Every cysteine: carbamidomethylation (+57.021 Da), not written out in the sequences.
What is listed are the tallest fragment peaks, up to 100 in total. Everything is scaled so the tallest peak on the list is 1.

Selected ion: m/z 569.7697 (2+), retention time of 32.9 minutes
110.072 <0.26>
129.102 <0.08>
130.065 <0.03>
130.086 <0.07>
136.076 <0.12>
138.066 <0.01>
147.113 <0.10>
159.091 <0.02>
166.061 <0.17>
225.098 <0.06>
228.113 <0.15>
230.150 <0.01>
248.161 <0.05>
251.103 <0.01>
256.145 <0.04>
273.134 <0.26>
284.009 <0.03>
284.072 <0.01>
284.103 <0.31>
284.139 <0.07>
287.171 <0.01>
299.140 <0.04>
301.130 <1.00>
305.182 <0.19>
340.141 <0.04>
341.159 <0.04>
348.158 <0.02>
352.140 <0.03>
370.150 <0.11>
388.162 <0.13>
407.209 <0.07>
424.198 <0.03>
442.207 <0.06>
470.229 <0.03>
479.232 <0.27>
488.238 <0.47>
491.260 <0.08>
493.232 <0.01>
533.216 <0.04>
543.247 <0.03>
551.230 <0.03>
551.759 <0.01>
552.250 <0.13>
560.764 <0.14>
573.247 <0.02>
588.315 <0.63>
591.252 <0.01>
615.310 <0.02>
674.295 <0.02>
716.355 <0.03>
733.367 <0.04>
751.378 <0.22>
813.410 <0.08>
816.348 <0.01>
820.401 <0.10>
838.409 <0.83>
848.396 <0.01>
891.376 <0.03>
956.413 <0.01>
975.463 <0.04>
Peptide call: YHSYPWGTK - secure
PTMs: none
Theoretical neutral mass: 1137.5243 Da
Organism: Homo sapiens
Measured neutral mass: 1137.525 Da
Residues whose order the peaks leave open: none
Fragment annotation:
301.130: b2+
838.409: y7+
588.315: y5+
488.238: y8++
479.232: y8-H2O++
110.072: immonium H
273.134: a2+
751.378: y6+
305.182: y3+
560.764: precursor-H2O++
388.162: b3+
136.076: immonium Y
370.150: b3-H2O+
147.113: y1+
820.401: y7-H2O+
129.102: y1-H2O+
491.260: y4+
284.139: internal PW
130.086: y1-NH3+
225.098: internal HS
442.207: internal PWGT
248.161: y2+
733.367: y6-H2O+
341.159: internal PWG
533.216: b4-H2O+
975.463: y8+
256.145: internal PW-CO
551.230: b4+
891.376: b7+
159.091: immonium W
348.158: internal SYP
287.171: y3-H2O+
230.150: y2-H2O+
251.103: internal SY
816.348: b6-H2O+

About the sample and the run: The material is from Homo sapiens. The proteins underwent trypsin digestion. Ion dissociation was performed by HCD.